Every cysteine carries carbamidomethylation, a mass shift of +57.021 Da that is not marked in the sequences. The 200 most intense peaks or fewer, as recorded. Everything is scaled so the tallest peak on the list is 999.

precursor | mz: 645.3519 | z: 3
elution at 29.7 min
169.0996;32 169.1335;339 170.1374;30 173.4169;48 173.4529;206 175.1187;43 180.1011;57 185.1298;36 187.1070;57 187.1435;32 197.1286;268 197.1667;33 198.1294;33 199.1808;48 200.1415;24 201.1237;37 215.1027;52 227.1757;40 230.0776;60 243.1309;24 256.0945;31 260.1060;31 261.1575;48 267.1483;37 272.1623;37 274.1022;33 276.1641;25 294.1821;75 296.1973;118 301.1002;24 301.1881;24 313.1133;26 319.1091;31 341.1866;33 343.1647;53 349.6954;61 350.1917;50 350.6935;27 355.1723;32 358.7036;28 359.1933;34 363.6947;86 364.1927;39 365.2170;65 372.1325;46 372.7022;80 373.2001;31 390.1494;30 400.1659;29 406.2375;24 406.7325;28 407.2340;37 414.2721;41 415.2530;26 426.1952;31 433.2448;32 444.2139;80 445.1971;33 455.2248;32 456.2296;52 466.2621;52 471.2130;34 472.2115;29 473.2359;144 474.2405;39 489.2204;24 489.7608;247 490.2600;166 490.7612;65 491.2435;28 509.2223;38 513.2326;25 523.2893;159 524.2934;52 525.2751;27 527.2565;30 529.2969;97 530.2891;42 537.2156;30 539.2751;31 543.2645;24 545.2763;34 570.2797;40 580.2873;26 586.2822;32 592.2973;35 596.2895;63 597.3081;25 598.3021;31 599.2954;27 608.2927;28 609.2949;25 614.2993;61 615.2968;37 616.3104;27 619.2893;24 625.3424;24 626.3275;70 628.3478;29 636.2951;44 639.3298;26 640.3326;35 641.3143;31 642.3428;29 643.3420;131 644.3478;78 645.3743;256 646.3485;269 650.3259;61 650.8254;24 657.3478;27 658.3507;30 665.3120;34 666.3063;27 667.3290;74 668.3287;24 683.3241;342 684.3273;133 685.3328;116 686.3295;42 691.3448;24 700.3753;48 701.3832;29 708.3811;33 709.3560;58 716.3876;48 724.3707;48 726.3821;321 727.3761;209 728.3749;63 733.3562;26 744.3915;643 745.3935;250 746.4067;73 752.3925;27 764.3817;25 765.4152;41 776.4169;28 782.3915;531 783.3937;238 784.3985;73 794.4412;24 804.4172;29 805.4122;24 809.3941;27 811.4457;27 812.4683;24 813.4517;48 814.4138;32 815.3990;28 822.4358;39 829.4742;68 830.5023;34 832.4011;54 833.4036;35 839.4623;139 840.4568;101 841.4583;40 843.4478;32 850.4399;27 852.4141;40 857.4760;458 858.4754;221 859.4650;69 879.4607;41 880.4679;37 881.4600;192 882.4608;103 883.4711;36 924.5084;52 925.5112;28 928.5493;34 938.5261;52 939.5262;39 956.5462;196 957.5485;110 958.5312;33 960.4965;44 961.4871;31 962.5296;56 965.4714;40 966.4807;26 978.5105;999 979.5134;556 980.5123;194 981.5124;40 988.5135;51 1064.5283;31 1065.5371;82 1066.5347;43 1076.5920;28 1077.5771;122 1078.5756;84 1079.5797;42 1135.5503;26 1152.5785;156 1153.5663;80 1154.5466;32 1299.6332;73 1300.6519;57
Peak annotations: 169.1335 (internal-VP-28); 170.1374 (internal-VP-28 iso1); 197.1286 (internal-VP); 198.1294 (internal-VP iso1); 200.1415 (b2); 230.0776 (internal-DN); 260.1060 (internal-VC); 294.1821 (y2); 296.1973 (internal-VPV); 301.1002 (internal-CGT-18); 301.1881 (b3); 319.1091 (internal-CGT); 343.1647 (internal-IDN); 363.6947 (b7-18^2+); 364.1927 (b7-18^2+ iso1); 365.2170 (y3); 372.7022 (b7^2+); 373.2001 (b7^2+ iso1); 414.2721 (b4); 444.2139 (internal-TIDN); 456.2296 (internal-PVVC); 466.2621 (y4); 489.7608 (y9^2+); 490.2600 (y9^2+ iso1); 490.7612 (y9^2+ iso2); 523.2893 (y5); 524.2934 (y5 iso1); 529.2969 (b5); 530.2891 (y10-18^2+); 614.2993 (internal-PVVCGT); 615.2968 (internal-PVVCGT iso1); 625.3424 (b6-18); 643.3420 (b6); 644.3478 (b6 iso1); 665.3120 (y6-18); 683.3241 (y6); 684.3273 (y6 iso1); 685.3328 (y6 iso2); 726.3821 (b7-18); 744.3915 (b7); 745.3935 (b7 iso1); 752.3925 (y14-17^2+); 764.3817 (y7-18); 776.4169 (b15-18^2+); 782.3915 (y7); 783.3937 (y7 iso1); 784.3985 (y7 iso2); 839.4623 (b8-18); 857.4760 (b8); 858.4754 (b8 iso1); 881.4600 (y8); 882.4608 (y8 iso1); 883.4711 (y8 iso2); 928.5493 (a9); 938.5261 (b9-18); 939.5262 (b9-18 iso1); 956.5462 (b9); 957.5485 (b9 iso1); 960.4965 (y9-18); 961.4871 (y9-17); 978.5105 (y9); 979.5134 (y9 iso1); 980.5123 (y9 iso2); 981.5124 (y9 iso3); 1077.5771 (y10); 1078.5756 (y10 iso1); 1079.5797 (y10 iso2)
First choice: KATIDNTIVPVVCGTAFK 0.99
Formula: C86H144N22O26S | Monoisotopic mass: 1933.0343 Da | Precursor mass error: -0.2 ppm | Share of listed intensity explained: 60% | Backbone bonds with an ion: 15 of 17 | Species: Fusobacterium nucleatum

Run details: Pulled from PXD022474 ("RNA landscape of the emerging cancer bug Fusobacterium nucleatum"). Taxonomy: Fusobacterium nucleatum subsp. nucleatum ATCC 23726. The sample: strain: ATCC 23726. The proteins had been digested by trypsin. Note that the data were acquired on Orbitrap Fusion with HCD fragmentation.